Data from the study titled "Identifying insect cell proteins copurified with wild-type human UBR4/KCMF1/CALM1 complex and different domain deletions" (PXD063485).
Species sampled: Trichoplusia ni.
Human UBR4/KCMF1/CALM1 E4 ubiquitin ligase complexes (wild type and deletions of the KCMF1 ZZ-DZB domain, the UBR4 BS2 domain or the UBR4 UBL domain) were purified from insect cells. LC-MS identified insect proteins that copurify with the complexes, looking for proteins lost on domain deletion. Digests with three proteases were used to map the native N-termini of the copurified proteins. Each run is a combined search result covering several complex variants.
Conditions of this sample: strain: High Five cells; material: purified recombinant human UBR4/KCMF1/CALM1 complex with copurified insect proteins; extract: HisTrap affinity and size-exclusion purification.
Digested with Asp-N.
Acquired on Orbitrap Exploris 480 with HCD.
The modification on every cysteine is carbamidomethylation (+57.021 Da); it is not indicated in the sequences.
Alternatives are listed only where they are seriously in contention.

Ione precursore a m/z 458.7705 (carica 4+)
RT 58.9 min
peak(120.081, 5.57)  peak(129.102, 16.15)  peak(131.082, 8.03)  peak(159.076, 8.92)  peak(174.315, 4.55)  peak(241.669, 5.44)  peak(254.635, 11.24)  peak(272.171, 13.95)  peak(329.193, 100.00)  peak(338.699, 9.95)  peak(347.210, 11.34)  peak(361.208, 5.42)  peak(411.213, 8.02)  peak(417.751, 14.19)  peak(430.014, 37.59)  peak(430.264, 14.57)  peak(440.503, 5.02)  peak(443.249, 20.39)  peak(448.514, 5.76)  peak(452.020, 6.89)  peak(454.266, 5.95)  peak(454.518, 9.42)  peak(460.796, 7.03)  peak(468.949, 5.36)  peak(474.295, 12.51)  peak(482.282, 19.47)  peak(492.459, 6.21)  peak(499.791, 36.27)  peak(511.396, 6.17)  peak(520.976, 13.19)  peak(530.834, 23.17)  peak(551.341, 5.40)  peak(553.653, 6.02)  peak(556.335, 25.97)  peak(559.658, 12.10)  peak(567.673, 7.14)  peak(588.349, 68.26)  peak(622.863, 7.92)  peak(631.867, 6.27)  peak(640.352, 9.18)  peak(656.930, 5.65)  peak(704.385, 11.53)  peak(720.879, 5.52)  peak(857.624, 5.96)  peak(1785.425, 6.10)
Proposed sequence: DRRPPVILLDSAARPR, secure, 99%
Modifications: none
Chemical formula: C79H138N28O22
Precursor mass error: -0.6 ppm
Cleavages seen: 9 of 15
Measured neutral mass: 1831.053 Da
Explained peaks:
mz,ion
131.08,int. SA-CO
159.08,int. SA
254.64,b4-NH3++
272.17,y2
329.19,y6++
361.21,b6++
411.21,b3-NH3
417.75,b7++
430.01,y15++++
430.26,y15++++ iso1
443.25,y8++
454.27,precursor-H2O++++
454.52,precursor-NH3++++
468.95,y13+++
474.30,b8++
482.28,y4-NH3
499.79,y9++
520.98,b14+++
530.83,b9++
556.34,y10++
588.35,b10++
622.86,b11-H2O++
631.87,b11++
640.35,y6-NH3
704.39,b6-NH3